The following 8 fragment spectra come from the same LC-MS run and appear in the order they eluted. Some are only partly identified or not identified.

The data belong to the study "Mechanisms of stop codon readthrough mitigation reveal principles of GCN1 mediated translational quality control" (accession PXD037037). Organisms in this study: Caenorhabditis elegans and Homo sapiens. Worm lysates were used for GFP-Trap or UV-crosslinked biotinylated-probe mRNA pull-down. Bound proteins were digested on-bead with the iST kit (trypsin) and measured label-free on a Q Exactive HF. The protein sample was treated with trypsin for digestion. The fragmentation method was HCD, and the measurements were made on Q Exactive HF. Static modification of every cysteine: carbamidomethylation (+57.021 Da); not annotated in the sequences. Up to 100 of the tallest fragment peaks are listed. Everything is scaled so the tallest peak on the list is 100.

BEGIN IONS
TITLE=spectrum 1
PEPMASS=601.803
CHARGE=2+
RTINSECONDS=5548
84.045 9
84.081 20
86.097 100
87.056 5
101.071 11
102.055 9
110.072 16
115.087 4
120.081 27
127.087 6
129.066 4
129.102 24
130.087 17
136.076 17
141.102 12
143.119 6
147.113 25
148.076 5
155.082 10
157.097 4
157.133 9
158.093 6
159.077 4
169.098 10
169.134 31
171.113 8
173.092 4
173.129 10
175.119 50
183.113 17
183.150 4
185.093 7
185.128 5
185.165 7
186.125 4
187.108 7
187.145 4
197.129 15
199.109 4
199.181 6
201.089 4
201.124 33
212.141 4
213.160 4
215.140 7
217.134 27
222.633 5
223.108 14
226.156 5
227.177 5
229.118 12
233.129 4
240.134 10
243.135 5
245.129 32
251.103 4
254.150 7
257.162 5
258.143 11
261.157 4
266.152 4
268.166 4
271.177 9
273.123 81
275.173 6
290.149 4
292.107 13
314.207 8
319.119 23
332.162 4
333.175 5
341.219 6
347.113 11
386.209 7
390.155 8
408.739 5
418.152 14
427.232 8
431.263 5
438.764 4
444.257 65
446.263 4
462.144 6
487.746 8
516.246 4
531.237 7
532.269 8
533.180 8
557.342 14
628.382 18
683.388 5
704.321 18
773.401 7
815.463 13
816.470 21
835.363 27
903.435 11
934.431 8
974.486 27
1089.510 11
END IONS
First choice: LGPVMGDLEDR at M+1
Certainty: confident, 99%
Backbone bonds with an ion: 7 of 10; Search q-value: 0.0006; Protein's organism: Caenorhabditis elegans; Neutral mass: 1201.591 Da (M+1 peak)
Identified fragments: 84.045 Imm-E-18 | 86.097 Imm-L/I | 102.055 Imm-E | 143.119 a2 | 158.093 y1-17 | 171.113 b2 | 175.119 y1 | 254.150 int. GPV | 268.166 b3 | 273.123 y2-17 | 290.149 y2 | 516.246 y9^2+ | 532.269 y4 | 704.321 y6 | 835.363 y7 | 934.431 y8

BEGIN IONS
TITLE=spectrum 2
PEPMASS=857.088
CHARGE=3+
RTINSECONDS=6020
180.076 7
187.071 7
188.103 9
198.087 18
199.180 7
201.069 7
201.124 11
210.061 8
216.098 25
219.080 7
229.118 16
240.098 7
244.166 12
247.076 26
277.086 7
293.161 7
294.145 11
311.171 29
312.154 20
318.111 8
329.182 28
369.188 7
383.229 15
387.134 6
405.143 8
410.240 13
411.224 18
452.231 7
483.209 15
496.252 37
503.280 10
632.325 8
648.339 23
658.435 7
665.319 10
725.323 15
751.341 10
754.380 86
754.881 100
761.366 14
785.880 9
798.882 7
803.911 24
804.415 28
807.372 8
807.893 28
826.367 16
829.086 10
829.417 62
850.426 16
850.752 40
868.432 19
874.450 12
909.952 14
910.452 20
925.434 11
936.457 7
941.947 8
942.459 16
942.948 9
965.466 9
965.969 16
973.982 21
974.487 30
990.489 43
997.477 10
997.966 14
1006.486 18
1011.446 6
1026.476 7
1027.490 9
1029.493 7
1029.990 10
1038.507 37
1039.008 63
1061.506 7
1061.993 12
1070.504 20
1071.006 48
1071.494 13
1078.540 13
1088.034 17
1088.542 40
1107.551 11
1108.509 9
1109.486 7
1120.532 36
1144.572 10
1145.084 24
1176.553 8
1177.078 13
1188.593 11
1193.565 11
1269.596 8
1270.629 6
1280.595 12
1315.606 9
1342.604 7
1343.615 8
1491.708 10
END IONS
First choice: QSLVEQ[Deamidated]M[Oxidation]EVPDRITVTGGDTYGR at M+1
Certainty: possible, 55%
Close rivals: QSLVEQM[Oxidation]EVPDRITVTGGDTYGR at M+2, unlikely, 30%
Deamidation and a 13C precursor both add about 1 Da.
Protein's organism: Caenorhabditis elegans; Neutral mass: 2568.242 Da (M+1 peak)
Identified fragments (top candidate): 188.103 a2 | 198.087 b2-18 | 216.098 b2 | 311.171 b3-18 | 312.154 b3-17 | 329.182 b3 | 369.188 int. PDR | 410.240 b4-18 | 411.224 b4-17 | 496.252 y4 | 648.339 y12^2+ | 725.323 y7 | 754.380 y14^2+ | 754.881 y14^2+ M+1 | 803.911 y15^2+ | 804.415 y15^2+ M+1 | 826.367 y8 | 850.752 p-18^3+ | 868.432 y16^2+ | 909.952 y17-64^2+ | 910.452 y17-64^2+ M+1 | 925.434 y9 | 941.947 y17^2+ | 942.459 b17-17^2+ | 997.477 y18-18^2+ | 997.966 y18-17^2+ | 1006.486 y18^2+ | 1026.476 y10 | 1061.993 y19-18^2+ | 1071.006 y19^2+ | 1120.532 y20^2+ | 1177.078 y21^2+

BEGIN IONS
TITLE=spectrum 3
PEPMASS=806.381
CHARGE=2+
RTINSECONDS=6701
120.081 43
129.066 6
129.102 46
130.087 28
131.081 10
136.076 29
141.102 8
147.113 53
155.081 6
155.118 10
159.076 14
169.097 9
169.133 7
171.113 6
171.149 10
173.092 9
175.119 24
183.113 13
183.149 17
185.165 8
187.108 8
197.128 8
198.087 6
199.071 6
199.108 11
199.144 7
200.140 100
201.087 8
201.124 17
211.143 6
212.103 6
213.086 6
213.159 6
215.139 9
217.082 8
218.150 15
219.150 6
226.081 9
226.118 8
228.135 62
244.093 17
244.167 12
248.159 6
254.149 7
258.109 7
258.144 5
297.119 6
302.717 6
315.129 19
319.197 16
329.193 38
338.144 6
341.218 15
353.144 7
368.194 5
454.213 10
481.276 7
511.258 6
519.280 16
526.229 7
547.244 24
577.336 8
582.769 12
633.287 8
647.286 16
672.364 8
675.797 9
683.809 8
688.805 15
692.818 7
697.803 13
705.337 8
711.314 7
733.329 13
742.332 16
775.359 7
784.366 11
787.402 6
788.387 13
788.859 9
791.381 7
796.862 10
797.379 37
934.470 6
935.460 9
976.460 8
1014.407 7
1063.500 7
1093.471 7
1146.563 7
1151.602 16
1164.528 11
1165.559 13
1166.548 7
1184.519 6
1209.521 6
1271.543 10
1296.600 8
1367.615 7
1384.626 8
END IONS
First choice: NILSAVGVDADAETAK and a calcium ion in place of two protons (+37.947 Da), position not fixed by the fragments
Certainty: probable, 90%
Protein's organism: Caenorhabditis elegans; Neutral mass: 1610.747 Da
Identified fragments: 129.102 y1-18 | 130.087 y1-17 | 147.113 y1 | 200.140 a2 | 201.124 y2-17 | 218.150 y2 | 228.135 b2 | 258.109 int. ADA | 258.144 int. SAV | 319.197 y3 | 341.218 b3 | 481.276 b5-18 | 519.280 y5 | 683.809 y14-18^2+ | 692.818 y14^2+ | 705.337 y7 | 797.379 p-18^2+ | 1014.407 y10 | 1164.528 b12 | 1184.519 y12 | 1271.543 y13 | 1384.626 y14

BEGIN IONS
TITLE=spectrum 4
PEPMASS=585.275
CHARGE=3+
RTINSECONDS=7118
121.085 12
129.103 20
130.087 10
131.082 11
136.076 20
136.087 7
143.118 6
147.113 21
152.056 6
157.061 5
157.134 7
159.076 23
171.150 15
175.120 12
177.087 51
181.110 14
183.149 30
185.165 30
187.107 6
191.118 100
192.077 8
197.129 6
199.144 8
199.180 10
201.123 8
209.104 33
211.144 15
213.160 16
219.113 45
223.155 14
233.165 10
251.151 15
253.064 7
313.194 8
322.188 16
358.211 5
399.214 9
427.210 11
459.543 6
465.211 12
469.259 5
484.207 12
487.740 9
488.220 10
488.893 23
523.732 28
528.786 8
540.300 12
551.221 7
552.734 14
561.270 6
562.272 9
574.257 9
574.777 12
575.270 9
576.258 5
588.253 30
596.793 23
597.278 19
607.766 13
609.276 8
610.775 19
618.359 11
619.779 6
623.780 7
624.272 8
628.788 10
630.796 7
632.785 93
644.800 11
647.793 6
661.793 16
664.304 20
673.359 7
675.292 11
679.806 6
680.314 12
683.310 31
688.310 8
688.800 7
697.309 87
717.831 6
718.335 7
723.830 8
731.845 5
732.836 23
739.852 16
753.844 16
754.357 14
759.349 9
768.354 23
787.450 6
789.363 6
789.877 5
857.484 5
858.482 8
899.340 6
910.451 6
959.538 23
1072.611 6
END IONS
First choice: AFAHLITTGAQDELASA and a calcium ion in place of two protons (+37.947 Da), position not fixed by the fragments
Certainty: probable, 90%
Neutral mass: 1752.803 Da
Identified fragments: 159.076 y2-18 | 177.087 y2 | 191.118 a2 | 219.113 b2 | 322.188 int. AHL | 399.214 a4 | 427.210 b4 | 469.259 int. FAHL | 488.893 y14^3+ | 540.300 b5 | 623.780 b12-18^2+ | 624.272 b12-17^2+ | 632.785 b12^2+ | 688.310 b13-18^2+ | 688.800 b13-17^2+ | 697.309 b13^2+ | 723.830 y14-18^2+ | 732.836 y14^2+ | 753.844 b14^2+ | 759.349 y15-18^2+ | 768.354 y15^2+ | 789.363 b15^2+ | 899.340 y9

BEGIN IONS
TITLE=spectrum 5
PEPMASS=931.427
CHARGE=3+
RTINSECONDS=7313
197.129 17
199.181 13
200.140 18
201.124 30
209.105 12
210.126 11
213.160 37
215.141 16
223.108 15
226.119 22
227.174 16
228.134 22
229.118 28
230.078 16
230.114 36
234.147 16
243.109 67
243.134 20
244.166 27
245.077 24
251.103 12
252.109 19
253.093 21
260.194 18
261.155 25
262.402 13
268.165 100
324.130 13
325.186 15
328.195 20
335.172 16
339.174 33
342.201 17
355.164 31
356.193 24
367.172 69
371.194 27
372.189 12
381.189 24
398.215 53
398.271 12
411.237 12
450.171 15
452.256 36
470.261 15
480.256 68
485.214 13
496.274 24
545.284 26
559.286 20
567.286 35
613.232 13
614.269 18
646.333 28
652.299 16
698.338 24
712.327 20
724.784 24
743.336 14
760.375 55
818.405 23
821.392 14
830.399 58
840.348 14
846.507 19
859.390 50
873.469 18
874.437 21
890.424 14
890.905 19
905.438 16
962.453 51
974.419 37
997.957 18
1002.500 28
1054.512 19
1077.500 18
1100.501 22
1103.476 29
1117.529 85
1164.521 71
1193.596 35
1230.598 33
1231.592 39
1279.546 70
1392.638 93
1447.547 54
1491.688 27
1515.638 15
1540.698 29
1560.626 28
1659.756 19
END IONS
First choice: ASAHISYEDENDDLIDEINTFHNK at M+2
Certainty: confident, 99%
Backbone bonds with an ion: 17 of 23; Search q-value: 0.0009; Protein's organism: Caenorhabditis elegans; Neutral mass: 2791.259 Da (M+2 peak)
Identified fragments: 230.114 b3 | 261.155 y2 | 342.201 int. DLI | 367.172 b4 | 381.189 y3-17 | 398.215 y3 | 480.256 b5 | 545.284 y4 | 567.286 b6 | 646.333 y5 | 743.336 y6-17 | 760.375 y6 | 859.390 b8 | 873.469 y7 | 974.419 b9 | 1002.500 y8 | 1100.501 y9-17 | 1103.476 b10 | 1117.529 y9 | 1230.598 y10 | 1231.592 y10 M+1 | 1447.547 b13 | 1560.626 b14

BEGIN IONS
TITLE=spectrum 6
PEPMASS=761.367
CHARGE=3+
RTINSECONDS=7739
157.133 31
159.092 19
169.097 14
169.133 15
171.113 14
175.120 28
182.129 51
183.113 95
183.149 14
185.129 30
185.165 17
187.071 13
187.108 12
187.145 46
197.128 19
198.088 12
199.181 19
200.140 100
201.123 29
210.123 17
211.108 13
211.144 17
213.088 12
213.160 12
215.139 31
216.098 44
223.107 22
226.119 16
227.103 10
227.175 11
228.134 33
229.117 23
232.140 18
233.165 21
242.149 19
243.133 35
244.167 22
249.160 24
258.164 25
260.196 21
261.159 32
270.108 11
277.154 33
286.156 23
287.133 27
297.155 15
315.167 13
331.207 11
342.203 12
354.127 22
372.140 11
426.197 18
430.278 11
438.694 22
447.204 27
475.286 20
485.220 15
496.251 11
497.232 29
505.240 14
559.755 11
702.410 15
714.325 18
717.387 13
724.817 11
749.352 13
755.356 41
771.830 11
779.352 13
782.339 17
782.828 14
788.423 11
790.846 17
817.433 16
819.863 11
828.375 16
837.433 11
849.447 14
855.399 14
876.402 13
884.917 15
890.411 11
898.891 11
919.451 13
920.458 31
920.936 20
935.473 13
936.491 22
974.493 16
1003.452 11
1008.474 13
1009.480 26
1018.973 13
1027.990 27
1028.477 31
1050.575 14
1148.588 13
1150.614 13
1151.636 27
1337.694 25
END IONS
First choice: QVSQALIDLETNDDVQSQLK + a calcium ion in place of two protons (+37.947 Da) (site open)
Certainty: probable, 90%
Protein's organism: Caenorhabditis elegans; Neutral mass: 2281.079 Da
Identified fragments: 200.140 a2 | 210.123 b2-18 | 211.108 b2-17 | 228.134 b2 | 260.196 y2 | 287.133 int. SQA | 297.155 b3-18 | 315.167 b3 | 342.203 int. LID | 426.197 b4-17 | 475.286 y4 | 496.251 b5-18 | 497.232 b5-17 | 702.410 y6 | 714.325 y12^2+ | 755.356 p-18^3+ | 771.830 y13^2+ | 817.433 y7 | 819.863 y14-17^2+ | 828.375 y14^2+ | 837.433 b8-18 | 876.402 y15-17^2+ | 884.917 y15^2+ | 1018.973 y18-18^2+ | 1027.990 y18^2+

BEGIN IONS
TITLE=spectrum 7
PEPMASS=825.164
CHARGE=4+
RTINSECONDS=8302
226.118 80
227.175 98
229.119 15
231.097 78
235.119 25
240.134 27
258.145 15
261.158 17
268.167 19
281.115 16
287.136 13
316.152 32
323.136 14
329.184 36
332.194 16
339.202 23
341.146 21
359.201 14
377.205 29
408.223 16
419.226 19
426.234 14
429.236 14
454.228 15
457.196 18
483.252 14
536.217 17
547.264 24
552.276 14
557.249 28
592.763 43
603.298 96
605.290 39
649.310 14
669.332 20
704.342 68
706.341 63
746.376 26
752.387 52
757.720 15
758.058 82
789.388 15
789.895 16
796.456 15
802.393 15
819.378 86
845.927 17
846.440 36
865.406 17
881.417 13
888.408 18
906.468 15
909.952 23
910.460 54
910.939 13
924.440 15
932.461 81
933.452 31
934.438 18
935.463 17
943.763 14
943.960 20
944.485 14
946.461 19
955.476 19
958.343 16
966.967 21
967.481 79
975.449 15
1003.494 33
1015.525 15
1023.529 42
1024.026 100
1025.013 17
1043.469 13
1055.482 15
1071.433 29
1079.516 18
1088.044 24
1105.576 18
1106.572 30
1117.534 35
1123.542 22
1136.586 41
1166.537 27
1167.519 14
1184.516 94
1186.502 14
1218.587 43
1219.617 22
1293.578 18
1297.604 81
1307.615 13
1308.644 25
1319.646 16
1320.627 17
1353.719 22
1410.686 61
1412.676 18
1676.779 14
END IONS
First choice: IIEGAMSHNCAIIPIGGGTSVTNALDTPETEK at M+1
Certainty: probable, 90%
Backbone bonds with an ion: 14 of 31; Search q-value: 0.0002; Protein's organism: Caenorhabditis elegans; Neutral mass: 3296.627 Da (M+1 peak)
Identified fragments: 227.175 b2 | 258.145 y2-18 | 268.167 int. PIG | 287.136 int. TNA | 377.205 y3 | 457.196 int. PETE | 483.252 int. PIGGGT | 557.249 b10^2+ | 592.763 b11^2+ | 603.298 y5 | 649.310 b12^2+ | 704.342 y6 | 802.393 b15-17^2+ | 819.378 y7 | 932.461 y8 | 935.463 y19-17^2+ | 943.960 y19^2+ | 1003.494 y9 | 1117.534 y10 | 1184.516 b11 | 1218.587 y11 | 1297.604 b12 | 1410.686 b13 | 1676.779 y17

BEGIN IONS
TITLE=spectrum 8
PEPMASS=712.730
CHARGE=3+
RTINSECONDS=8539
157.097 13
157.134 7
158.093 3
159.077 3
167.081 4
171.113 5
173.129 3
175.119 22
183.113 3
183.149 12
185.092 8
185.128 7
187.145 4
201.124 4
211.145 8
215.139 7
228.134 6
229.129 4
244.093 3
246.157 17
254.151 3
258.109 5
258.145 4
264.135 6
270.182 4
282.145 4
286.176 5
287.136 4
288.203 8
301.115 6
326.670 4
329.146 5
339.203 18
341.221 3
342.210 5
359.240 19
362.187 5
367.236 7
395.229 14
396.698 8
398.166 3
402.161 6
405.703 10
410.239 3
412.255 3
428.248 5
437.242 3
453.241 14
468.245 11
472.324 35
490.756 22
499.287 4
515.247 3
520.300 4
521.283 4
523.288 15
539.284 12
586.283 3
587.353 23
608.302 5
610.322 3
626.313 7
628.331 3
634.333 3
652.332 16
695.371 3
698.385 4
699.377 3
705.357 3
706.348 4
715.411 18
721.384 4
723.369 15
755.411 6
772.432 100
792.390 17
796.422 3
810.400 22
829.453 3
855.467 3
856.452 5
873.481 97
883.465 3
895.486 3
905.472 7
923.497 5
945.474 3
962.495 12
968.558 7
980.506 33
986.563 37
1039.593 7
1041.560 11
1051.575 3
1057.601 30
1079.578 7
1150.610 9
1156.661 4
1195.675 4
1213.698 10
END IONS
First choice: PSPIQEASIGVALTGQDILAR
Certainty: confident, 99%
Backbone bonds with an ion: 19 of 20; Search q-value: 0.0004; Protein's organism: Caenorhabditis elegans; Neutral mass: 2135.168 Da
Identified fragments: 157.097 a2 | 157.134 int. AL-28 | 158.093 y1-17 | 159.077 int. AS | 167.081 b2-18 | 171.113 int. IG | 173.129 int. SI-28 | 175.119 y1 | 183.113 int. SI-18 | 183.149 int. PI-28 | 185.092 b2 | 185.128 int. AL | 187.145 int. LT-28 | 201.124 int. SI | 211.145 int. PI | 215.139 int. LT | 228.134 int. GVA | 229.129 y2-17 | 244.093 int. QD | 246.157 y2 | 254.151 a3 | 258.109 int. QE | 258.145 int. SIG | 264.135 b3-18 | 270.182 int. IGV | 282.145 b3 | 286.176 int. ALT | 287.136 int. TGQ | 301.115 int. GQD | 329.146 int. QEA | 339.203 int. PIQ | 341.221 int. IGVA | 342.210 y3-17 | 359.240 y3 | 367.236 a4 | 395.229 b4 | 402.161 int. TGQD | 437.242 y8^2+ | 468.245 int. PIQE | 472.324 y4 | 520.300 y10-18^2+ | 523.288 b5 | 539.284 int. PIQEA | 587.353 y5 | 626.313 int. PIQEAS | 652.332 b6 | 695.371 a7 | 698.385 y6-17 | 705.357 b7-18 | 706.348 b7-17 | 715.411 y6 | 723.369 b7 | 755.411 y7-17 | 772.432 y7 | 792.390 b8-18 | 810.400 b8 | 855.467 y8-18 | 856.452 y8-17 | 873.481 y8 | 905.472 b9-18 | 962.495 b10-18 | 968.558 y9-18 | 980.506 b10 | 986.563 y9 | 1039.593 y10-18 | 1051.575 a11 | 1057.601 y10 | 1079.578 b11 | 1150.610 b12 | 1156.661 y11 | 1195.675 y12-18 | 1213.698 y12